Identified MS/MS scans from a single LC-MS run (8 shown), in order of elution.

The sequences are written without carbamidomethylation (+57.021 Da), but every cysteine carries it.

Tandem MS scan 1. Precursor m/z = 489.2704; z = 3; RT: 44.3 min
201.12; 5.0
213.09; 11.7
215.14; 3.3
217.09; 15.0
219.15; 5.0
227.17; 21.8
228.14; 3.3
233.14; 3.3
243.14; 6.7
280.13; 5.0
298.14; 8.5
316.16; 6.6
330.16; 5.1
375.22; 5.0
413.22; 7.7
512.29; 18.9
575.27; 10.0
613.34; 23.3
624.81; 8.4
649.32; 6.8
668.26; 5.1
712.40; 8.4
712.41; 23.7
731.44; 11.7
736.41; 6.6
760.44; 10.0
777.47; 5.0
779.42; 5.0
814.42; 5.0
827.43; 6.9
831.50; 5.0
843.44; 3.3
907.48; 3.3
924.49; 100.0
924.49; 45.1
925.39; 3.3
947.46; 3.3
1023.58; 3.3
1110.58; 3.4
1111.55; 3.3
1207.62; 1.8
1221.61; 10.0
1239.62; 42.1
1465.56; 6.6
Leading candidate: IIESVPDVTHVTR, confident
What each peak is: 201.12 (int. VT), 227.17 (b2), 512.29 (y4), 613.34 (y5), 712.41 (y6), 827.43 (y7), 907.48 (y8-17), 924.49 (y8), 1023.58 (y9), 1110.58 (y10), 1221.61 (y11-18), 1239.62 (y11)

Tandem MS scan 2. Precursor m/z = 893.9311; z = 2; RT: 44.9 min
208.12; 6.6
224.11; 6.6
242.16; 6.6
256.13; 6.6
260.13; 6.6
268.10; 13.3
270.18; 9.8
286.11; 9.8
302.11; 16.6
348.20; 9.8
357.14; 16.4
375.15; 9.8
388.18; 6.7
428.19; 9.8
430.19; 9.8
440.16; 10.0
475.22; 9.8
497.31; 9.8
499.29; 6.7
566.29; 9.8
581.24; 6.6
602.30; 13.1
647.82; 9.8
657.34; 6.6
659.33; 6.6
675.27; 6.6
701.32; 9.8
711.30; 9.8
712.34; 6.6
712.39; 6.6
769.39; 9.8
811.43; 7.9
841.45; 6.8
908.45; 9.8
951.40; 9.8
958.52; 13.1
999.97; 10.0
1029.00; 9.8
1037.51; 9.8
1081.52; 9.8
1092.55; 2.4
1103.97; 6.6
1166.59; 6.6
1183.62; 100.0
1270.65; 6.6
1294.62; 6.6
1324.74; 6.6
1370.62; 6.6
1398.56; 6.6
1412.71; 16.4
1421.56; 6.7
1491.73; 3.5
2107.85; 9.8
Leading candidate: DTSATQPGAFVHGELEK, fairly confident
What each peak is: 286.11 (b3-18), 357.14 (b4-18), 375.15 (b4), 647.82 (y12-17^2), 701.32 (b7), 811.43 (y7), 958.52 (y8), 1166.59 (y11-17), 1183.62 (y11), 1294.62 (y12-17), 1412.71 (y13)

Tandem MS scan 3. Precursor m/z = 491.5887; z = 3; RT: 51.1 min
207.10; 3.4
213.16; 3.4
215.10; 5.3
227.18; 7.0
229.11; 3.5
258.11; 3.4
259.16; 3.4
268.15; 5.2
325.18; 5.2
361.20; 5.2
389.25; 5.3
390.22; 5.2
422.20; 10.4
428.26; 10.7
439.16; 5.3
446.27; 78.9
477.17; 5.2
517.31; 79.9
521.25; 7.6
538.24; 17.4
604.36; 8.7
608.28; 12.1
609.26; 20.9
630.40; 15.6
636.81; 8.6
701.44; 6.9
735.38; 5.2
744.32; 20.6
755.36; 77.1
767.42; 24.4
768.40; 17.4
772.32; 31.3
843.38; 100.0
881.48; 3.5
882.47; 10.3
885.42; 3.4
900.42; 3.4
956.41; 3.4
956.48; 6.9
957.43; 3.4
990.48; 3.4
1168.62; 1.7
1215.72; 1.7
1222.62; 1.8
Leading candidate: ADDHVAYAIAGTLR, confident
What each peak is: 259.16 (y5^2), 389.25 (y3), 428.26 (y4-18), 439.16 (b4), 446.27 (y4), 517.31 (y5), 609.26 (b6), 630.40 (y6), 701.44 (y7), 772.32 (b7), 843.38 (b8)

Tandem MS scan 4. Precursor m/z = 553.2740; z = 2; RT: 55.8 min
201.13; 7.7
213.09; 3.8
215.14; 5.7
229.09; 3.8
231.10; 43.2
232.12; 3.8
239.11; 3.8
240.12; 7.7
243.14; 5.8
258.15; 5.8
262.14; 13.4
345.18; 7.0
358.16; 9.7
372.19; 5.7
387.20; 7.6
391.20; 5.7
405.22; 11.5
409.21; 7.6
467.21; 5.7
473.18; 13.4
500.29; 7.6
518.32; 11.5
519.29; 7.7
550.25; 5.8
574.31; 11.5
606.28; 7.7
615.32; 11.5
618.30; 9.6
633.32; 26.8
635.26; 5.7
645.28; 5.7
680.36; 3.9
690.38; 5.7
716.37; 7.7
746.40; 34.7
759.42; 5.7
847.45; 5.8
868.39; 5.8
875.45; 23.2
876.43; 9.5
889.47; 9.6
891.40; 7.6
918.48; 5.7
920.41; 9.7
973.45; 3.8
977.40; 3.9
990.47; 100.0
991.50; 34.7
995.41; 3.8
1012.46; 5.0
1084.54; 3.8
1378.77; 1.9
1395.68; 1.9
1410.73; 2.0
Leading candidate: KEFLDIEDP, confident
What each peak is: 231.10 (y2), 258.15 (b2), 387.20 (b3-18), 405.22 (b3), 473.18 (int. DIED), 500.29 (b4-18), 615.32 (b5-18), 633.32 (b5), 746.40 (b6), 847.45 (a7), 875.45 (b7), 973.45 (b8-17), 990.47 (b8)

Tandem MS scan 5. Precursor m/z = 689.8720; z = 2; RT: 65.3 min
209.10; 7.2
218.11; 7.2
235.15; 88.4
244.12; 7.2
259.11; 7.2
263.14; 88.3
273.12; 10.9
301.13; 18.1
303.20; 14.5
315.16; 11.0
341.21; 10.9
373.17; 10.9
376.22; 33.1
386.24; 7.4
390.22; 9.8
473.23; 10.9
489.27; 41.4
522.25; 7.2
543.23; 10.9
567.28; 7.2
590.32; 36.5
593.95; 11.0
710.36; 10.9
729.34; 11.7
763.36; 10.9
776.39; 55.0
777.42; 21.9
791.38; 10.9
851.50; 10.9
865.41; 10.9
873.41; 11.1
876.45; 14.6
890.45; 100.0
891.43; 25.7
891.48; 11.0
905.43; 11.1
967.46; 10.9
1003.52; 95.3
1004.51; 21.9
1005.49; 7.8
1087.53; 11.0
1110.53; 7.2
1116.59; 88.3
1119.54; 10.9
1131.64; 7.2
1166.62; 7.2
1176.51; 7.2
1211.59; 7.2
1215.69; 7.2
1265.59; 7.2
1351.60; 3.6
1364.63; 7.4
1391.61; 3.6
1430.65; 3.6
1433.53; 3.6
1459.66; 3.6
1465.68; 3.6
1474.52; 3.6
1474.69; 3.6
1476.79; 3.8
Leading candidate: YVLINWTGEGVK, confident
What each peak is: 235.15 (a2), 263.14 (b2), 301.13 (int. NW), 303.20 (y3), 376.22 (b3), 489.27 (y5), 590.32 (y6), 776.39 (y7), 873.41 (y8-17), 890.45 (y8), 1003.52 (y9), 1116.59 (y10), 1215.69 (y11)

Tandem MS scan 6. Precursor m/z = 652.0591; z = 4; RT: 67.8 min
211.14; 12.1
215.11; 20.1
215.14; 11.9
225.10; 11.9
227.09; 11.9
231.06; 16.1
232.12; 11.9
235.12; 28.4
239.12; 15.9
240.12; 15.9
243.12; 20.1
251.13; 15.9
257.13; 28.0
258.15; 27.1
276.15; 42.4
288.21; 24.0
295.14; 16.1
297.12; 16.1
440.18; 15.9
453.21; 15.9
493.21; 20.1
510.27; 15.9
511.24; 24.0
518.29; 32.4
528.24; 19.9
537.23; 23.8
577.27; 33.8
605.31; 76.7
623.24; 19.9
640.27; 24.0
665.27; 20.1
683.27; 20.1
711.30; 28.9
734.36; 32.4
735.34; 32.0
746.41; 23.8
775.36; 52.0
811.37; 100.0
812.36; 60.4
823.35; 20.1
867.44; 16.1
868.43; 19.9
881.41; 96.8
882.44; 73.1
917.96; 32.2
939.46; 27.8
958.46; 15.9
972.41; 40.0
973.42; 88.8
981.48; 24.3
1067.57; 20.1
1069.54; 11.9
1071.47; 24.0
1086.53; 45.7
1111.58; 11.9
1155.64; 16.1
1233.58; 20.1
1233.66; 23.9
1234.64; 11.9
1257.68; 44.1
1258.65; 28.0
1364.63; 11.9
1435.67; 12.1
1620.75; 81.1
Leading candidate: DVQNADGATIANAMFFKPHWDEK, confident
What each peak is: 215.11 (b2), 258.15 (y2-18), 276.15 (y2), 440.18 (b4-17), 528.24 (b5), 577.27 (y4), 683.27 (b7-17), 775.36 (y12^2), 811.37 (y6), 867.44 (y14^2), 917.96 (y15^2), 939.46 (y7), 1086.53 (y8), 1233.58 (y9), 1364.63 (y10), 1435.67 (y11), 1620.75 (y13)

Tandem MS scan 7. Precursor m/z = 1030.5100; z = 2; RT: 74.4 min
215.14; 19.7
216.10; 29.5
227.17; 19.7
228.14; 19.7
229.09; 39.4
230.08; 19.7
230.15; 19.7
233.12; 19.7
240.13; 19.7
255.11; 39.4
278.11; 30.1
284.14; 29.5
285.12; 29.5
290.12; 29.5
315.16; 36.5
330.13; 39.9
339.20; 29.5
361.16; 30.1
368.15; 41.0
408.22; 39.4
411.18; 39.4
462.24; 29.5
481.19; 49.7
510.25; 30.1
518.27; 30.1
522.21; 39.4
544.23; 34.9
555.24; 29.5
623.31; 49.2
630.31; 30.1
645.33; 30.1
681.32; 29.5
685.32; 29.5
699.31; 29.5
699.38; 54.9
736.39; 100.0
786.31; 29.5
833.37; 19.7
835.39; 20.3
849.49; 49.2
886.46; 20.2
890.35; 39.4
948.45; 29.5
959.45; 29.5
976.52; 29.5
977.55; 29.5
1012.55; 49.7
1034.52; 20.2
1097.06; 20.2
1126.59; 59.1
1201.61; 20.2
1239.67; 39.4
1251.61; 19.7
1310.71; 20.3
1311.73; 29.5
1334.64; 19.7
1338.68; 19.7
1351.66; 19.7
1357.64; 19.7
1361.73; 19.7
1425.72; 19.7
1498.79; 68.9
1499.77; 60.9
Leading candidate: GGNTMTGMALNYILTNNFK, fairly confident
What each peak is: 229.09 (b3), 290.12 (int. MTG), 408.22 (y3), 544.23 (b6-18), 623.31 (y5), 736.39 (y6), 849.49 (y7), 1012.55 (y8), 1126.59 (y9), 1239.67 (y10), 1310.71 (y11), 1498.79 (y13)

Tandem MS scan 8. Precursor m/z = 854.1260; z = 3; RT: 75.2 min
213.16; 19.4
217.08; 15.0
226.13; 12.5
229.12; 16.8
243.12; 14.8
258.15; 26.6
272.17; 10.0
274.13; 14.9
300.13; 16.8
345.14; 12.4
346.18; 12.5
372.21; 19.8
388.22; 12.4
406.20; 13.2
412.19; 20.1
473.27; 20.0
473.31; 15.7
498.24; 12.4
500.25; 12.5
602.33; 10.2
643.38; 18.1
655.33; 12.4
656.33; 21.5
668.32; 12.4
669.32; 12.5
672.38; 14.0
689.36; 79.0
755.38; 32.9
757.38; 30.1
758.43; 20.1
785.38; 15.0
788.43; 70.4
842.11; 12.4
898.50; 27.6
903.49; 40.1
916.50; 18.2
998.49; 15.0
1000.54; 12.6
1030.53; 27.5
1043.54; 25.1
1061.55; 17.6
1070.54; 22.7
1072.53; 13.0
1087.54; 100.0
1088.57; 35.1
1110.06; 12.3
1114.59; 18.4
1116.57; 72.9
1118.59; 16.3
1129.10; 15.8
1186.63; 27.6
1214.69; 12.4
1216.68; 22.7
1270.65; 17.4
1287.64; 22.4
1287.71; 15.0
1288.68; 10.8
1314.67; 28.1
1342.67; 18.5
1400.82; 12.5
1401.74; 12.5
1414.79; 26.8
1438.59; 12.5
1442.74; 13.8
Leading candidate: LVSEAGVELYVITVGNQVSEANLR, fairly confident
What each peak is: 213.16 (b2), 258.15 (int. TVG), 300.13 (int. GNQ), 406.20 (int. ELY), 602.33 (y5), 689.36 (y6), 788.43 (y7), 898.50 (b9), 916.50 (y8), 1030.53 (y9), 1043.54 (b10-18), 1061.55 (b10), 1070.54 (y10-17), 1087.54 (y10), 1186.63 (y11), 1270.65 (y12-17), 1287.64 (y12)

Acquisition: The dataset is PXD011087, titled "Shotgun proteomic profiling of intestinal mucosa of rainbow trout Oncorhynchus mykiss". The sample originates from Oncorhynchus mykiss. The sample: material: posterior intestinal mucosa; treatment: mock exposure (sterile tryptic soya broth); time: 3 days post exposure; extract: FASP tryptic digest. The enzyme used for digestion was trypsin. Instrument of acquisition: TripleTOF 5600.